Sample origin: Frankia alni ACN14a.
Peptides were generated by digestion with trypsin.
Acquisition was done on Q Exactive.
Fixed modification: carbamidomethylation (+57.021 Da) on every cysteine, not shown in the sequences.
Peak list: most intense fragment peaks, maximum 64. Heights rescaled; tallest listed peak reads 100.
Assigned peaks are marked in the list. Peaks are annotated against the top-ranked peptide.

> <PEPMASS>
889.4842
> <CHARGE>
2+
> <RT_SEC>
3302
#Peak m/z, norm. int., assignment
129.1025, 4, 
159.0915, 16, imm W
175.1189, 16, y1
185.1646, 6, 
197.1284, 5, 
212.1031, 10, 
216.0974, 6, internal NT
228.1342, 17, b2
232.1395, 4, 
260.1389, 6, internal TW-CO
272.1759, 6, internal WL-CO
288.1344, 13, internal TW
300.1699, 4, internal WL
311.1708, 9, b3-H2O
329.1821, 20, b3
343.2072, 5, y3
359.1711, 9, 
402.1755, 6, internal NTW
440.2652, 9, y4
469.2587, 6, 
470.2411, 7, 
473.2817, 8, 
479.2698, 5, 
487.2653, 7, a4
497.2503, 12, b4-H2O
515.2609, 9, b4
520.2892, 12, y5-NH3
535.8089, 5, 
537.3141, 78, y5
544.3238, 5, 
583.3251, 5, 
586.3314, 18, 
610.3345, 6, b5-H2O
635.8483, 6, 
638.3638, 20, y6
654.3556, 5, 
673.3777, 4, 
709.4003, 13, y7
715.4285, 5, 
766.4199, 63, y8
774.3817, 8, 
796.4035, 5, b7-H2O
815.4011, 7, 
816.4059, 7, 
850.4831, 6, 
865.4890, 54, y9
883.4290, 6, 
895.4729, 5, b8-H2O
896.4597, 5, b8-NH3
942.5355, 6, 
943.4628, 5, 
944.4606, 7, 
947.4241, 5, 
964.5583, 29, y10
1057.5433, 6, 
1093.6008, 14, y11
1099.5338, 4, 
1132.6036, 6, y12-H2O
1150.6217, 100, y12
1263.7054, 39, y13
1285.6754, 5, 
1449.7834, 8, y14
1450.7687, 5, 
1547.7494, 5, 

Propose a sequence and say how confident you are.
LNTWLGEVVGATPPPAR 0.99
Likely interfering peptide: RLPSEAPVVELDVTDEEQLAGLAGR (3+, m/z 888.80): 232.1395 = y2, 473.2817 = y5, 544.3238 = y6, 654.3556 = b6, 850.4831 = b8